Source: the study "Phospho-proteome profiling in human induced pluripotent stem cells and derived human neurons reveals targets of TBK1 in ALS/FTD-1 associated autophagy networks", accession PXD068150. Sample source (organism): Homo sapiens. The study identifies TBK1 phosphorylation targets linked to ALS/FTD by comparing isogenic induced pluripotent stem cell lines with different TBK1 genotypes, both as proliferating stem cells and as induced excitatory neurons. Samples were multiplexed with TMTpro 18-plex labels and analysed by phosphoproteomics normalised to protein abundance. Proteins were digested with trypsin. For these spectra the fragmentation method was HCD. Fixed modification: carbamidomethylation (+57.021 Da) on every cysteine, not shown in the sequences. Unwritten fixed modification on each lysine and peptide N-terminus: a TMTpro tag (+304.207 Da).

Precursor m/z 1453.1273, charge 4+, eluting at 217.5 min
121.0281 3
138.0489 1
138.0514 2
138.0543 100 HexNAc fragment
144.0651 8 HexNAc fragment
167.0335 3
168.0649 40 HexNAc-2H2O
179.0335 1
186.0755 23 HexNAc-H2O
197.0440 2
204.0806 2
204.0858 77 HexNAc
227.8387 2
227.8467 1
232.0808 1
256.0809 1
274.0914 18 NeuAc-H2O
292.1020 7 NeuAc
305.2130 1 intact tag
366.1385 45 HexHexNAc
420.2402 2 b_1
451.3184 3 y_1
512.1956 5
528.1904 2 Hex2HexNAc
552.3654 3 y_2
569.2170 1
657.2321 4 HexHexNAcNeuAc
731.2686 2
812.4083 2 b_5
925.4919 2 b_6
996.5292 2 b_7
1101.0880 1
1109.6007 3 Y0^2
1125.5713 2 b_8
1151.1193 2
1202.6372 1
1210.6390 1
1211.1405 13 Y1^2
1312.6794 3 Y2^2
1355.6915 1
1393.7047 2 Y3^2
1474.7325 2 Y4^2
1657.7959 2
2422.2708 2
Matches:
1. DASSFLAEWQNITK with an N-glycan of about 3591 Da, composition not settled (confidence 90%)
Observed mass: 5808.480 Da